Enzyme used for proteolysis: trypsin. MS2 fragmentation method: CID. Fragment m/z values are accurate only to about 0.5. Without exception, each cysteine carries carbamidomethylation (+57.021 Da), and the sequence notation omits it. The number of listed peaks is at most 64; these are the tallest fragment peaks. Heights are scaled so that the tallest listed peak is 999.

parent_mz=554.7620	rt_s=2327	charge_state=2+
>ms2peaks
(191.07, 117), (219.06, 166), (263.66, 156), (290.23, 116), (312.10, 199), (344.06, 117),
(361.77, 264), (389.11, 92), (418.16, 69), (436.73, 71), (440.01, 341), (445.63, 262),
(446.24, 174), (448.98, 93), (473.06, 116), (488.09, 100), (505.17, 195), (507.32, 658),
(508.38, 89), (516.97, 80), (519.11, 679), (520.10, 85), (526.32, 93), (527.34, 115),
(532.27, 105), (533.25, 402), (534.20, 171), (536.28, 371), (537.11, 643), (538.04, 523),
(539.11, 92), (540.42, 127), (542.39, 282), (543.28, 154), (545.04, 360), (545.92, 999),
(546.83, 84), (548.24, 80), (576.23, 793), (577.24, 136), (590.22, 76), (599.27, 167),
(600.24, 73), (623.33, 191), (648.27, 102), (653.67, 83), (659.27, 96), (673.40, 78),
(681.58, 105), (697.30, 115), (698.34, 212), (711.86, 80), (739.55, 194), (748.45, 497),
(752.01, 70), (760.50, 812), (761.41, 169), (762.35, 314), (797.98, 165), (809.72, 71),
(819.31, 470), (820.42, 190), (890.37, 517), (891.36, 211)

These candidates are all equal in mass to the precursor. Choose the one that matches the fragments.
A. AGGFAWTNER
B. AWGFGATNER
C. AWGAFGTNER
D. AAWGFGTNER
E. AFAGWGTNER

E, namely AFAGWGTNER. Compare the matched b and y ions: 4 for A, 3 for B, 6 for C, 6 for D and 11 for E.

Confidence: 0.99
Assigned peaks:
191.07: a2
219.06: b2
290.23: b3
418.16: y3
436.73: y8-18^2+
445.63: y8^2+
519.11: y4 or y9^2+
533.25: b5
534.20: b5 isotope
545.92: p-18^2+
576.23: y5
577.24: y5 isotope
590.22: b6
673.40: b7-18
762.35: y6
819.31: y7
820.42: y7 isotope
890.37: y8
891.36: y8 isotope